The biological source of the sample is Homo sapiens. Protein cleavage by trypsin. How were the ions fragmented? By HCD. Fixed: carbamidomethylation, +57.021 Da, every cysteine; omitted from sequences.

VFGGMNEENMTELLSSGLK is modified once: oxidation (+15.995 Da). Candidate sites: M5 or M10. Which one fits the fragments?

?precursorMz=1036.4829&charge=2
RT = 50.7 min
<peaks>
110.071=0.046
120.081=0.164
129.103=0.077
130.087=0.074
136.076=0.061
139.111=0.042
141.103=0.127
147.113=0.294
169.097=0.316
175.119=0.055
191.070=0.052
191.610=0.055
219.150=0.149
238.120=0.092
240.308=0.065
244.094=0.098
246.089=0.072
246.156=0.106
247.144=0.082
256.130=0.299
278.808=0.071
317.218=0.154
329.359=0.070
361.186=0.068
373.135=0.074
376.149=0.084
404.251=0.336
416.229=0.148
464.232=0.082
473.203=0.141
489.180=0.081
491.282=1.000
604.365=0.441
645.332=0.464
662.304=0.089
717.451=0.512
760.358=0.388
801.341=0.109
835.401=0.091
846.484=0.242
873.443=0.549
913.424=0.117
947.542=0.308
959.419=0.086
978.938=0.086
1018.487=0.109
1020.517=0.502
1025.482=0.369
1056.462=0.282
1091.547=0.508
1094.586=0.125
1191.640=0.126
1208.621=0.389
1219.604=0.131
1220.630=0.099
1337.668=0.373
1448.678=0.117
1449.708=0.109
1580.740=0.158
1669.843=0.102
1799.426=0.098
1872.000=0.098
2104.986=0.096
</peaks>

Putting the modification on M10 matches y11 at 1208.621, y12 at 1337.668 and y14 at 1580.740; putting it on M5 does not. The modified site is M10, giving VFGGMNEENM(+15.99)TELLSSGLK.

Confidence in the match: fairly high
Matched peaks:
mz,ion
147.113,y1
317.218,y3
404.251,y4
491.282,y5
604.365,y6
717.451,y7
846.484,y8
947.542,y9
1094.586,y10
1208.621,y11
1337.668,y12
1580.740,y14
913.424,y17++
247.144,b2
361.186,b4
129.103,y1-H2O
130.087,y1-NH3
219.150,a2
244.094,NE internal
246.089,MN internal
373.135,NEE internal
120.081,imm(F)